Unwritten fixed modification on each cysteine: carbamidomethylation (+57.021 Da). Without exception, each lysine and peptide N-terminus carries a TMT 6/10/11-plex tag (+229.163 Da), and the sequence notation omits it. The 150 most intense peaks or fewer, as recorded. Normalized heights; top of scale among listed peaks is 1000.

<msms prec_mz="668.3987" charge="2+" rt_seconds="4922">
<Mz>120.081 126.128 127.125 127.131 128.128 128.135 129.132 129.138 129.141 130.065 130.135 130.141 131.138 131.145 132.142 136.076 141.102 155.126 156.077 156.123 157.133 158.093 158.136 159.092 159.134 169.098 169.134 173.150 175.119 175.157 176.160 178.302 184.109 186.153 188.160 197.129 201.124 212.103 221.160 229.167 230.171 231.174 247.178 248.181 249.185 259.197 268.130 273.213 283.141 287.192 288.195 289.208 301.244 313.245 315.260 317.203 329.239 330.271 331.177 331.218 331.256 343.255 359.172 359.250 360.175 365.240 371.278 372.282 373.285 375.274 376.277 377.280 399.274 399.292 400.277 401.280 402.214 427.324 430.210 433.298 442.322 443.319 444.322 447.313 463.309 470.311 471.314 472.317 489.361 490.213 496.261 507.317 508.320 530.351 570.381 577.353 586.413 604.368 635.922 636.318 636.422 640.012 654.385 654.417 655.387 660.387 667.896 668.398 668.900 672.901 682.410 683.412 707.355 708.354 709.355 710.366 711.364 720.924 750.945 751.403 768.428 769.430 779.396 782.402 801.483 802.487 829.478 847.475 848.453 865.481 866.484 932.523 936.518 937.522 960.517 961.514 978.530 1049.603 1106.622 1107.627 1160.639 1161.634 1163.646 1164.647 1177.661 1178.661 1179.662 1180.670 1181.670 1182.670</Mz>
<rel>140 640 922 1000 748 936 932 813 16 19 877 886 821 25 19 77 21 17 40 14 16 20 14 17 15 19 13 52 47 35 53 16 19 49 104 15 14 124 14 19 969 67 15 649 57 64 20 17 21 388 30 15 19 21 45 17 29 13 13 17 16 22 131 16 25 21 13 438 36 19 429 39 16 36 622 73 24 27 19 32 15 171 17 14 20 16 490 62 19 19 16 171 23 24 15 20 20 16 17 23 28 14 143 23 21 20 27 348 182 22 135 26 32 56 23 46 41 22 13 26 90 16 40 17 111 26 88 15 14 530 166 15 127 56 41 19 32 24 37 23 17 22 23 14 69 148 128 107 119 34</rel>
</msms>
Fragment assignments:
| m/z | ion |
|---|---|
| 376.28 | y1 |
| 507.32 | y2 |
| 654.39 | y3 |
| 768.43 | y4 |
| 865.48 | y5 |
| 936.52 | y6 |
| 1049.60 | y7 |
| 287.19 | b1 |
| 400.28 | b2 |
| 471.31 | b3 |
| 682.41 | b5 |
| 829.48 | b6 |
| 960.52 | b7 |
| 359.25 | y1-17 |
| 751.40 | y4-17 |
| 848.45 | y5-17 |
| 259.20 | a1 |
| 372.28 | a2 |
| 443.32 | a3 |
| 654.42 | a5 |
| 801.48 | a6 |
| 932.52 | a7 |
| 668.40 | prec^2+ |
| 141.10 | AP-28 internal |
| 169.10 | AP internal |
| 184.11 | PN-28 internal |
| 212.10 | PN internal |
| 283.14 | APN internal |
| 359.17 | PNF internal |
| 430.21 | APNF internal |
| 490.21 | PNFM internal |
| 120.08 | imm(F) |
| 230.17 | intact tag |
| 126.13 | tag reporter |
| 127.13 | tag reporter |
| 127.13 | tag reporter |
| 128.13 | tag reporter |
| 128.14 | tag reporter |
| 129.13 | tag reporter |
| 129.14 | tag reporter |
| 129.14 | tag reporter |
| 130.14 | tag reporter |
| 130.14 | tag reporter |
| 131.14 | tag reporter |
| 131.15 | tag reporter |
| 132.14 | tag reporter iso1 |
| 231.17 | intact tag iso1 |
| 288.20 | b1 iso1 |
| 360.18 | PNF internal iso1 |
| 373.29 | a2 iso1 |
| 377.28 | y1 iso1 |
| 401.28 | b2 iso1 |
| 444.32 | a3 iso1 |
| 472.32 | b3 iso1 |
| 508.32 | y2 iso1 |
| 655.39 | y3 iso1 |
| 668.90 | prec^2+ iso1 |
| 683.41 | b5 iso1 |
| 769.43 | y4 iso1 |
| 802.49 | a6 iso1 |
| 866.48 | y5 iso1 |
| 937.52 | y6 iso1 |
| 961.51 | b7 iso1 |
Interpretation: GLAPNFMK
Confidence: favoured, 80%
Runners-up: GIAPNFMK [outside chance, 15%]
I/L variants: identical fragment masses.

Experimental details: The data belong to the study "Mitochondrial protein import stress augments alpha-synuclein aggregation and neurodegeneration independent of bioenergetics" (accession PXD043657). organism=Mus musculus. Conditions of this sample: material: spinal cord, Triton X-100 insoluble fraction; extract: 0.5% Triton X-100 insoluble fraction. Cleavage enzyme: trypsin. MS/MS acquired on Orbitrap Fusion Lumos.